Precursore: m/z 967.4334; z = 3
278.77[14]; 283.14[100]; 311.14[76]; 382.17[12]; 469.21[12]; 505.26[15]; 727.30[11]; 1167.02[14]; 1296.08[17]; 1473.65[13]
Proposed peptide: YFASVEEENSATVQHQVEMSETEQK
Match confidence: strong
Monoisotopic mass: 2899.2818 Da
Precursor error: -1.2 ppm
Explained intensity: 85%
Source protein: Myosin-2 (MYO2, P19524)
Peak identities: y4 505.26 | y12 1473.65 | y20(2+) 1167.02 | b2 311.14 | b3 382.17 | b4 469.21 | a2 283.14

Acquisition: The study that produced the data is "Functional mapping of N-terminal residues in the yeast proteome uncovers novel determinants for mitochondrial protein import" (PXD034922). Species: Saccharomyces cerevisiae. IgG affinity purification of protein A-tagged NAT subunits with ribosomes; overnight trypsin digestion; nanoLC C18 50 cm column, 98 min gradient; Q Exactive Plus, positive mode, Top20 data-dependent HCD. Recorded for this sample: strain: BY4741; material: cells; genotype: MAK3-protein A tagged; treatment: bait Mak3p (NatC); extract: IgG affinity purification of translating ribosomes (sel-TRAP). Enzymatic digestion was performed using trypsin. For these spectra the fragmentation method was HCD.